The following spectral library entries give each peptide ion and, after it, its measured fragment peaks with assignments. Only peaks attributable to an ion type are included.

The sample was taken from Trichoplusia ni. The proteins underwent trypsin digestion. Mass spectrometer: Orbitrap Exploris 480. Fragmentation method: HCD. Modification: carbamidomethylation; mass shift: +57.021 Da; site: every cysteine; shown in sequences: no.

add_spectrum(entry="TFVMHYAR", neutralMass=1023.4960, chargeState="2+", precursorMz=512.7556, m_z=[120.082,136.077,175.120,219.151,221.130,231.116,246.158,247.147,249.125,269.109,273.137,273.645,301.132,330.185,339.166,348.194,368.178,388.700,392.196,409.222,432.175,462.234,462.738,529.256,546.282,660.299,677.323,759.369,776.393,923.465], ab=[22,7,13,5,100,2,5,3,51,11,3,18,2,2,9,7,6,11,3,21,5,4,4,6,40,4,63,2,67,4], annotation=["imm. F","imm. Y","y1","FV-CO internal","a2","b2-H2O","y2","FV internal","b2","MH internal","HY-CO internal","y4++","HY internal","b3-H2O","y5++","b3","VMH internal","y6++","y3-NH3","y3","MHY internal","y7++","y7++ iso1","y4-NH3","y4","y5-NH3","y5","y6-NH3","y6","y7"])
ID confidence: 99%